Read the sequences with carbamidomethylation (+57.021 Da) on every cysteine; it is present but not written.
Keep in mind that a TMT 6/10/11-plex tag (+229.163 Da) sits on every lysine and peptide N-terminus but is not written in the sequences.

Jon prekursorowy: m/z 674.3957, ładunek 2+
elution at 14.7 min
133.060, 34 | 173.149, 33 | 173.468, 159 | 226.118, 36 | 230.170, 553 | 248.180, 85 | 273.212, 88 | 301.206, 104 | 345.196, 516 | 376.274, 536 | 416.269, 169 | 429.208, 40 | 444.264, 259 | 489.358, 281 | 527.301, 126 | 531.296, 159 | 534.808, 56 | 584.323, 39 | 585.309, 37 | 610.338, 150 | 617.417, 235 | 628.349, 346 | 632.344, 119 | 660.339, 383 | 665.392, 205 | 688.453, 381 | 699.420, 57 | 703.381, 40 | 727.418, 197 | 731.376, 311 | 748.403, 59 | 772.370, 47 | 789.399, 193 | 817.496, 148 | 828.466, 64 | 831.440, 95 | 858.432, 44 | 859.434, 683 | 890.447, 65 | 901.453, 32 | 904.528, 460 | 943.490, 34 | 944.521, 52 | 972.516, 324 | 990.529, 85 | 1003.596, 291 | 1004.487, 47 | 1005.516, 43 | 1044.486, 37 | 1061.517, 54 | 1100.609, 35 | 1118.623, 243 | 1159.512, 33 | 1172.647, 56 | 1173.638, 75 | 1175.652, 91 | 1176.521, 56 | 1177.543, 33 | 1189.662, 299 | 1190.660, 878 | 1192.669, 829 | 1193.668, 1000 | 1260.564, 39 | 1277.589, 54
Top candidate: DVSEAQIK (prob. 99%)
Mods: only the fixed ones
Chemical formula: C53[13C]8H104N12[15N]2O19
Monoisotopic mass: 1346.7811 Da
Cleavages seen: 7 of 7
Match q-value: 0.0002
Neutral mass: 1346.777 Da
Order not shown by the fragments: none
Fragment assignments: [(376.274, "y1"), (489.358, "y2"), (617.417, "y3"), (688.453, "y4"), (817.496, "y5"), (904.528, "y6"), (1003.596, "y7"), (345.196, "b1"), (444.264, "b2"), (531.296, "b3"), (660.339, "b4"), (731.376, "b5"), (859.434, "b6"), (972.516, "b7"), (416.269, "a2"), (632.344, "a4"), (703.381, "a5"), (831.440, "a6"), (944.521, "a7"), (665.392, "parent-H2O++"), (230.170, "cleaved tag")]

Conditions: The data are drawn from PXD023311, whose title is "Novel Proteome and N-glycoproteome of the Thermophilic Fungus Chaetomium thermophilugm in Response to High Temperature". Organism: Thermochaetoides thermophila. Recorded for this sample: strain: CGMCC 3.17990; material: mycelium; medium: CCM medium; time: 3 days growth; temperature: 30, 50 and 55 °C mixed in one TMT set; fraction: 10. Proteolysis: trypsin. Instrument used: Q Exactive Plus. Fragmentation used: HCD.